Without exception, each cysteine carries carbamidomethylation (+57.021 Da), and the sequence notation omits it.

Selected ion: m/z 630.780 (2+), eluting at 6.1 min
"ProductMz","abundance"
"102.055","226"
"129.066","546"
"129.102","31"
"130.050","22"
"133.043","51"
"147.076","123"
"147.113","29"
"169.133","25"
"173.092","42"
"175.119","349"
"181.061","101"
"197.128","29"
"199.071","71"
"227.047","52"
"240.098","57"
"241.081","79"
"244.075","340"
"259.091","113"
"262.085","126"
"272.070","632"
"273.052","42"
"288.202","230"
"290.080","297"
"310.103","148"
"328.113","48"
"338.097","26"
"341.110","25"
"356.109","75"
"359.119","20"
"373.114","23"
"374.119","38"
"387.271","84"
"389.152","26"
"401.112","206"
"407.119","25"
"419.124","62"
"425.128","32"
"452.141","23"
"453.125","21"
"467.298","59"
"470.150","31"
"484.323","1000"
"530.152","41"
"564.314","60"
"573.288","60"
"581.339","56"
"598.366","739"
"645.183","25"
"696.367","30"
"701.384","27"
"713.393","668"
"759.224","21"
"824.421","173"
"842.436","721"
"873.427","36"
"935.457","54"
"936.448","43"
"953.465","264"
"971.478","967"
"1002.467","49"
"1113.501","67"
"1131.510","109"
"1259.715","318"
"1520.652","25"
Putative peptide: ECEEDNPVIR
Confidence: 0.99
Formula: C50H81N15O21S; Backbone bonds with an ion: 9 of 9; Residues the ladder does not order: none
Peak annotations: 175.119 (y1); 288.202 (y2); 387.271 (y3); 484.323 (y4); 598.366 (y5); 713.393 (y6); 842.436 (y7); 971.478 (y8); 1131.510 (y9); 290.080 (b2); 419.124 (b3); 467.298 (y4-NH3); 581.339 (y5-NH3); 696.367 (y6-NH3); 824.421 (y7-H2O); 953.465 (y8-H2O); 1113.501 (y9-H2O); 272.070 (b2-H2O); 401.112 (b3-H2O); 530.152 (b4-H2O); 645.183 (b5-H2O); 759.224 (b6-H2O); 102.055 (a1); 262.085 (a2); 169.133 (int. PV-CO); 197.128 (int. PV); 241.081 (int. EE-H2O); 259.091 (int. EE); 341.110 (int. EDN-H2O); 356.109 (int. EED-H2O); 359.119 (int. EDN); 374.119 (int. EED); 133.043 (immonium C(cam))

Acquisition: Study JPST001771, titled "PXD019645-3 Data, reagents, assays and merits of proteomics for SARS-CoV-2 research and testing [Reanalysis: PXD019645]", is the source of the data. Experimental condition: material: cells. The proteins underwent trypsin digestion. The instrument was Orbitrap Fusion Lumos.